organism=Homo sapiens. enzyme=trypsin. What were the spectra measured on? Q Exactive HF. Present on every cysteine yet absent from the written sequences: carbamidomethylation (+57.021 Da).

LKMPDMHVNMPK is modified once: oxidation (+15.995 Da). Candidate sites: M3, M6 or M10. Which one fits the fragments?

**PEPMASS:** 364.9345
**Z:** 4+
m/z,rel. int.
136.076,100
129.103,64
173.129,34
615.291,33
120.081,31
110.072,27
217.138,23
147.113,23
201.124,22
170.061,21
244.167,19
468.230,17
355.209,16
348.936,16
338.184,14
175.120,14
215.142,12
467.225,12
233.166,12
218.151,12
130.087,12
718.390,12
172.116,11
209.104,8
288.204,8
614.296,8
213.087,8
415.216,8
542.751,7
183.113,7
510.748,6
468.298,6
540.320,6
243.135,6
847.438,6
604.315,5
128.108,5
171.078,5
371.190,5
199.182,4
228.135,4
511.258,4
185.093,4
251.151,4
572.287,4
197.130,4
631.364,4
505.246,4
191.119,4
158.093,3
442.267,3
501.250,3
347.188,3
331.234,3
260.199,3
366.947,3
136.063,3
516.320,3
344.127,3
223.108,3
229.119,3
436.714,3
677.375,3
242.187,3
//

On the basis of y6++ at 371.190, y4 at 505.246 and y5 at 604.315, the site that fits is M10, not M6. Ion(s) y6++ at 371.190, y9++ at 542.751 and y5 at 604.315: match for M10, no match for M3. The location is M10: LKMPDMHVNM(ox)PK.

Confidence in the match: 99%
Labelled peaks: {"y1": 147.113, "y2": 244.167, "y4": 505.246, "y5": 604.315, "y6++": 371.190, "y7++": 436.714, "y9++": 542.751, "b2": 242.187, "y1-H2O": 129.103, "y1-NH3": 130.087, "y5-CH4SO": 540.320, "y6-CH4SO": 677.375, "b8-NH3++": 468.230, "precursor-CH4SO++++": 348.936, "imm. H": 110.072}